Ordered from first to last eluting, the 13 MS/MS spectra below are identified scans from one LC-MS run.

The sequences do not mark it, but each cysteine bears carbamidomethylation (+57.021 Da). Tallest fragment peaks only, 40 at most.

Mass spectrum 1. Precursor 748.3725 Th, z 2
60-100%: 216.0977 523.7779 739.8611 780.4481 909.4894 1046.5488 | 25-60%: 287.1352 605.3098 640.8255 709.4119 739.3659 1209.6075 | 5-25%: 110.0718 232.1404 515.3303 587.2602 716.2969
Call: NTAYHEAGHAIVGR (0.99)
Peak labels: imm. H 110.0718; b(2) 216.0977; y(2) 232.1404; b(3) 287.1352; y(5) 515.3303; y(10)^2 523.7779; b(5) 587.2602; y(11)^2 605.3098; y(12)^2 640.8255; y(7) 709.4119; b(6) 716.2969; precursor-18^2 739.3659; precursor-17^2 739.8611; y(8) 780.4481; y(9) 909.4894; y(10) 1046.5488; y(11) 1209.6075

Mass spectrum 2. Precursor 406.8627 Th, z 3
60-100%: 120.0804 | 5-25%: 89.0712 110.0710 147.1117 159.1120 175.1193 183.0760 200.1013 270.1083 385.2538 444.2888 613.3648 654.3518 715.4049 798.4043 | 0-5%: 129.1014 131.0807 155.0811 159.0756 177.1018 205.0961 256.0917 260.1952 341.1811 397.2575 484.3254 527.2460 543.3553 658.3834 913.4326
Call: FGTDGSGAEHLK (0.99)
Peak labels: imm. H 110.0710; imm. F 120.0804; y(1)-18 129.1014; internal GT-28 131.0807; y(1) 147.1117; internal GT 159.0756; a(2) 177.1018; b(2) 205.0961; y(2) 260.1952; y(3) 397.2575; y(11)-18^2 527.2460; y(6) 654.3518; y(8) 798.4043; y(9) 913.4326

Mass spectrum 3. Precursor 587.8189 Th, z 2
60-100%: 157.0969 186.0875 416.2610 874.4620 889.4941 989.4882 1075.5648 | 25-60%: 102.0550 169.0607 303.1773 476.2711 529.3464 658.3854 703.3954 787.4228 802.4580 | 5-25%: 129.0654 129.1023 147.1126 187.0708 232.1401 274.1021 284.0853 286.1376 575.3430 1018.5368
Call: VGESVQVTVEK (0.99)
Peak labels: imm. E 102.0550; a(2) 129.1023; y(1) 147.1126; b(2) 157.0969; internal GE-18 169.0607; internal GE 187.0708; internal GES 274.1021; b(3) 286.1376; y(4) 476.2711; y(5) 575.3430; y(6) 703.3954; y(7) 802.4580; y(8) 889.4941; y(9) 1018.5368; y(10) 1075.5648
Looks chimeric with: GQDSEEIIAGR (2+), giving b(2) 186.0875; y(2) 232.1401; y(3) 303.1773; y(4) 416.2610; y(5) 529.3464; y(6) 658.3854; y(7) 787.4228; y(8) 874.4620; y(9) 989.4882

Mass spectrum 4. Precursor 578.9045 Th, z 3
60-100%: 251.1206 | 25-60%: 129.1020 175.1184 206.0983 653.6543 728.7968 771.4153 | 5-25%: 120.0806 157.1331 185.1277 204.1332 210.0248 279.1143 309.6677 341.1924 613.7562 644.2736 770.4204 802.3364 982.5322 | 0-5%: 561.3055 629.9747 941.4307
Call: MFTEAMNHEGMDHGK (0.90)
Peak labels: imm. F 120.0806; y(1)-18 129.1020; y(2) 204.1332; a(2) 251.1206; b(2) 279.1143; y(3) 341.1924; y(11)^2 613.7562; y(6) 644.2736; y(13)^2 728.7968; y(14)^2 802.3364

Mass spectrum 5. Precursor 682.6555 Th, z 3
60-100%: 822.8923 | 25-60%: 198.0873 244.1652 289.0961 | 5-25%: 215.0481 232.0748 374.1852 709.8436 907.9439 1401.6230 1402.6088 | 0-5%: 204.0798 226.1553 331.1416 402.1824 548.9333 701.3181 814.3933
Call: ACGLPEGQGVRPGAYCEPK (0.90)
Peak labels: a(2) 204.0798; y(2)-18 226.1553; b(2) 232.0748; y(2) 244.1652; b(3) 289.0961; internal CGL 331.1416; a(4) 374.1852; b(4) 402.1824; y(13)^2 709.8436; y(15)^2 822.8923; y(17)^2 907.9439

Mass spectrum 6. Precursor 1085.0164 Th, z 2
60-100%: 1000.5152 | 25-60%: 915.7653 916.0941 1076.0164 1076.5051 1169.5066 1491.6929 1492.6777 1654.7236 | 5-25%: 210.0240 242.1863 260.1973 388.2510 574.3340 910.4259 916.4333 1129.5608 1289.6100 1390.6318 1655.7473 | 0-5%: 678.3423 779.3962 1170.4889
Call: LKDGTYTTCEPGSNAWQLK (0.99)
Peak labels: b(2) 242.1863; y(2) 260.1973; y(3) 388.2510; y(4) 574.3340; b(6) 678.3423; b(7) 779.3962; y(9) 1000.5152; precursor-18^2 1076.0164; precursor-17^2 1076.5051; y(10) 1129.5608; b(10) 1169.5066; y(11) 1289.6100; y(12) 1390.6318; y(13) 1491.6929; y(14) 1654.7236

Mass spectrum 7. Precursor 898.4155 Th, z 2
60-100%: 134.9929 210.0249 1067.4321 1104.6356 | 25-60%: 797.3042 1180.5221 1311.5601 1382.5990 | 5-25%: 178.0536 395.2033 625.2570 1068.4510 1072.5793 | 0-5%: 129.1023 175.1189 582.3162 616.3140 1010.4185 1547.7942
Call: LGGSVAMIGNVGDDDYGR (0.99)
Peak labels: y(1) 175.1189; y(3) 395.2033; b(7) 616.3140; y(5) 625.2570; y(7) 797.3042; y(9) 1010.4185; y(10) 1067.4321; y(11) 1180.5221; y(12) 1311.5601; y(13) 1382.5990

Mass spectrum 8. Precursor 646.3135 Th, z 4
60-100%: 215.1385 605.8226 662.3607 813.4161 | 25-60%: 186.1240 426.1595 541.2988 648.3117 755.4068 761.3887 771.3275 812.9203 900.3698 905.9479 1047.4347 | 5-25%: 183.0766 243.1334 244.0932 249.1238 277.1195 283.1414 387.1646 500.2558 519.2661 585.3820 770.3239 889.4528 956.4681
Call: EAGADINTGEDWIELDMHGKRPK (0.90)
Peak labels: b(2)-18 183.0766; internal GK 186.1240; internal IE-28 215.1385; internal IE 243.1334; internal GAD 244.0932; b(5)-18 426.1595; y(9)^2 541.2988; y(5) 585.3820; y(10)^2 605.8226; y(11)^2 662.3607; y(12)^2 755.4068; y(13)^2 812.9203; y(13)^2+i 813.4161; y(15)^2 905.9479; y(16)^2 956.4681

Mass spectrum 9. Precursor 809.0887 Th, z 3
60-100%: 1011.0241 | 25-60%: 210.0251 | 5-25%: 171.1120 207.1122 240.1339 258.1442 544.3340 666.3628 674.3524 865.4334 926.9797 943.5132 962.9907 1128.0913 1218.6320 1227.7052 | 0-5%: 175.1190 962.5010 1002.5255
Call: VASFPATSANDHPVYGDVIVLPR (0.90)
Peak labels: b(2) 171.1120; y(1) 175.1190; b(3)-18 240.1339; b(3) 258.1442; b(7) 674.3524; y(17)^2 926.9797; y(18)^2 962.5010; y(19)^2 1011.0241; y(11) 1227.7052

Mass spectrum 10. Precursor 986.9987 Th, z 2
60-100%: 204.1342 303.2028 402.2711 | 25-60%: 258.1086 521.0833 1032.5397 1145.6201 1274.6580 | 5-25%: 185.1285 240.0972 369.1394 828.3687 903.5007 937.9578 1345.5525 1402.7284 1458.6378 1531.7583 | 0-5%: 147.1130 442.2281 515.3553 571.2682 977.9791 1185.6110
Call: IAEQEQELECDLIVVGK (0.99)
Peak labels: y(1) 147.1130; b(2) 185.1285; y(2) 204.1342; internal EQ-18 240.0972; internal EQ 258.1086; y(3) 303.2028; y(4) 402.2711; b(4) 442.2281; y(5) 515.3553; b(5) 571.2682; b(7) 828.3687; y(8) 903.5007; precursor-18^2 977.9791; y(9) 1032.5397; y(10) 1145.6201; y(11) 1274.6580; b(11) 1345.5525; y(12) 1402.7284; b(12) 1458.6378; y(13) 1531.7583

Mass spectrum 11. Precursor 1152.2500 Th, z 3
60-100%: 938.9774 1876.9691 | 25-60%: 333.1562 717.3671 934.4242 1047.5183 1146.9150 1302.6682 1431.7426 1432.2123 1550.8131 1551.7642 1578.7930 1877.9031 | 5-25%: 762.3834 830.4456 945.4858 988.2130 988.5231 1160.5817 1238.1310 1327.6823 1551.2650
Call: FNAFIMQKLEEAGVPTQFDKLLGDNECLVK (0.90)
Peak labels: b(3) 333.1562; y(6) 762.3834; y(8) 934.4242; y(16)^2 938.9774; y(17)^2 988.5231; y(9) 1047.5183; y(10) 1160.5817; y(22)^2 1238.1310; y(25)^2 1431.7426; y(13) 1550.8131; b(14) 1578.7930; y(16) 1876.9691

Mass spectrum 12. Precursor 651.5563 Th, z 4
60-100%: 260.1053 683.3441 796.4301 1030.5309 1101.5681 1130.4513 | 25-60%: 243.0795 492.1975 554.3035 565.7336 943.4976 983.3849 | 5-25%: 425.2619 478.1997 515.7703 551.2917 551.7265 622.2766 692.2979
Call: MQPGYDHSYYFIASFIEEHLR (0.90)
Peak labels: b(2)-17 243.0795; b(2) 260.1053; y(3) 425.2619; y(8)^2 515.7703; y(9)^2 551.2917; y(4) 554.3035; y(5) 683.3441; y(6) 796.4301; y(7) 943.4976; y(8) 1030.5309; y(9) 1101.5681

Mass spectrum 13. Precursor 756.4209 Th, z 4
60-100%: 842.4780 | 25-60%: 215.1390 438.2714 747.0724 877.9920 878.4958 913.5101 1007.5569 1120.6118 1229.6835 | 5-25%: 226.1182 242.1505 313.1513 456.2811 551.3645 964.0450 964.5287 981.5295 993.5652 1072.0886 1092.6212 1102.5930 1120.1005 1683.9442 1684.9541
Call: TIAGLLGASPGASTAAPIMLHVLETVFKEK (0.90)
Peak labels: b(2) 215.1390; internal PGA 226.1182; internal IAG 242.1505; internal GASP 313.1513; b(5)-18 438.2714; b(5) 456.2811; b(6)-18 551.3645; y(21)^3 747.0724; y(14)^2 842.4780; y(15)^2 877.9920; y(15)^2+i 878.4958; y(16)^2 913.5101; y(17)^2 964.0450; y(8) 993.5652; y(18)^2 1007.5569; b(23)^2 1072.0886; y(9) 1092.6212; y(21)^2 1120.1005; y(21)^2+i 1120.6118; y(10) 1229.6835; y(14) 1683.9442; y(14)+i 1684.9541

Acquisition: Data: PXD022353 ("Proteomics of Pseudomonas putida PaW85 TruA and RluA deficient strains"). Source organism: Pseudomonas putida KT2440. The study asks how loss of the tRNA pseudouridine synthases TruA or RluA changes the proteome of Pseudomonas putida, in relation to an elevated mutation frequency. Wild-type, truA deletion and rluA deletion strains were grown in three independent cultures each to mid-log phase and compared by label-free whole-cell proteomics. Sample details: strain: PaW85 (KT2440 isogenic); material: whole cells; genotype: rluA deletion; medium: M9 glucose + casamino acids; time: mid-log phase. Proteolysis: trypsin. Instrument of acquisition: LTQ Orbitrap XL.